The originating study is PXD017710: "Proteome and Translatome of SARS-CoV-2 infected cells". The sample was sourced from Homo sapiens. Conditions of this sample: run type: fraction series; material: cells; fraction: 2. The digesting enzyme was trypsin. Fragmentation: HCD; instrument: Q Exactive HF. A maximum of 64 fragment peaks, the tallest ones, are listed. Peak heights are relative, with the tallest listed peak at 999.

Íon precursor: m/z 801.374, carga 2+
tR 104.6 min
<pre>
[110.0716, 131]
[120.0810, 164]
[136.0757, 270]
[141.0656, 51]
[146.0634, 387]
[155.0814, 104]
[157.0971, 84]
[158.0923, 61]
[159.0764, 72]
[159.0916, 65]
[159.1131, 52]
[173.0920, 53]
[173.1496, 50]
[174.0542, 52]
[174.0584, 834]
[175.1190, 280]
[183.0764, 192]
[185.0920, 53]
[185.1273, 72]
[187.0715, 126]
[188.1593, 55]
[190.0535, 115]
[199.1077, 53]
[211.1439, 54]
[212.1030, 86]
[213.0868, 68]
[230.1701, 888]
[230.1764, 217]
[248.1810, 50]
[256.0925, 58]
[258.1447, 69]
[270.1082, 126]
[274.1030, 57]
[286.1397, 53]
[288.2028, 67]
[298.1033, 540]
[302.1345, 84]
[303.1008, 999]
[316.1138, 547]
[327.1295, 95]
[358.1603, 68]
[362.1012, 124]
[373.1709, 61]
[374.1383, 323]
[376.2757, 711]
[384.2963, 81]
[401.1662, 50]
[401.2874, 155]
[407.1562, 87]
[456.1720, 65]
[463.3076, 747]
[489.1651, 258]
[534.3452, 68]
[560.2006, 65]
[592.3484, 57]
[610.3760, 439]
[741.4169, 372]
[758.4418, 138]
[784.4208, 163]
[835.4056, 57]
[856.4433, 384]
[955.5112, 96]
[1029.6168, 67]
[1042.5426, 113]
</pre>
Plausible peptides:
1) (+42.01)-MEADASVDMFSK(+229.16)	99%
PTMs: acetylation on the N-terminus and a TMT 6/10/11-plex tag on K12
Molecular formula: C65[13C]4H109N14[15N]O24S2
Explained intensity: 69%
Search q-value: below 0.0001
Protein match: Thioredoxin domain-containing protein 9 (TXNDC9, O14530)
Protein positions: 1-12
Taxon: Homo sapiens
Observed mass: 1600.733 Da
Residues the ladder does not order: none
Identified fragments:
376.2757 y_1 +K(+229.16)
463.3076 y_2 +S
610.3760 y_3 +F
741.4169 y_4 +M
856.4433 y_5 +D
955.5112 y_6 +V
1042.5426 y_7 +S
174.0584 b_1 +(+42.01)-M
303.1008 b_2 +E
374.1383 b_3 +A
489.1651 b_4 +D
560.2006 b_5 +A
146.0634 a_1
141.0656 int(AS-H2O)
159.0764 int(AS)
187.0715 int(AD)
256.0925 int(DAS-H2O)
258.1447 int(ASV)
274.1030 int(DAS)
298.1033 int(EAD-H2O)
302.1345 int(SVD)
316.1138 int(EAD)
373.1709 int(DASV)
120.0810 F immonium
230.1701 whole tag